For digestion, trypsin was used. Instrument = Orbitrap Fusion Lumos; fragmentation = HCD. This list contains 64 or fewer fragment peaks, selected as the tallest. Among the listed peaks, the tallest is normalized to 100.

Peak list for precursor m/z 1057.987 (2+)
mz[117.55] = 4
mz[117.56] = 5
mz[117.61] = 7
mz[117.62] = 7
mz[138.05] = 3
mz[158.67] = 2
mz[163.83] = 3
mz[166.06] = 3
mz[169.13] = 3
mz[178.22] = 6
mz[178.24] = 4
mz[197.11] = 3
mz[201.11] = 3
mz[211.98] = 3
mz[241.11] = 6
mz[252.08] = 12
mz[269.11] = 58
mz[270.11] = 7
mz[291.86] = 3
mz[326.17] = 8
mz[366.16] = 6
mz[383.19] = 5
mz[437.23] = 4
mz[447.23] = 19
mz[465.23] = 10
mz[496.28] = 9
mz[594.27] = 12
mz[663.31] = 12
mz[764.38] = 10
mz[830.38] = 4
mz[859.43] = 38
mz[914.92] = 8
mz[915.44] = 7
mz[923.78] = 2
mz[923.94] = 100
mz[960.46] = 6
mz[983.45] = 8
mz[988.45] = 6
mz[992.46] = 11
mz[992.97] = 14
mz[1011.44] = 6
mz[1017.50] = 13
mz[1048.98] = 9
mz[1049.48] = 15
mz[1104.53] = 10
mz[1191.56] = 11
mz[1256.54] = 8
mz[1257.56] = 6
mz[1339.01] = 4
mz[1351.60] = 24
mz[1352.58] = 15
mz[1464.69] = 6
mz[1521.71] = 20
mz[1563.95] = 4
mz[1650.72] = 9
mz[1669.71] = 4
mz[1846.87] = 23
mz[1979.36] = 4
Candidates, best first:
  MHPVEGIC(+57.02)SSGTPVTDSQGR (confidence 0.99)
PTMs: carbamidomethylation on C8; Formula: C85H139N27O32S2; Residues whose order the peaks leave open: P13-V14, T15-D16, S17-R20
Fragment annotation: 923.94 = y18(2+), 269.11 = b2, 859.43 = y8, 1351.60 = y13, 1846.87 = y18, 1521.71 = y15, 447.23 = y4, 1049.48 = precursor-NH3(2+), 1017.50 = y10, 594.27 = b5, 663.31 = y6, 1191.56 = y12, 992.46 = y19(2+), 465.23 = b4, 1104.53 = y11, 764.38 = b7, 1048.98 = precursor-H2O(2+), 496.28 = internal PVEGI, 1650.72 = y16, 326.17 = internal PVE, 1256.54 = b12, 914.92 = y18-H2O(2+), 983.45 = y19-H2O(2+), 1464.69 = y14, 960.46 = y9, 1011.44 = b9, 241.11 = a2, 366.16 = b3, 383.19 = internal PVEG, 437.23 = a4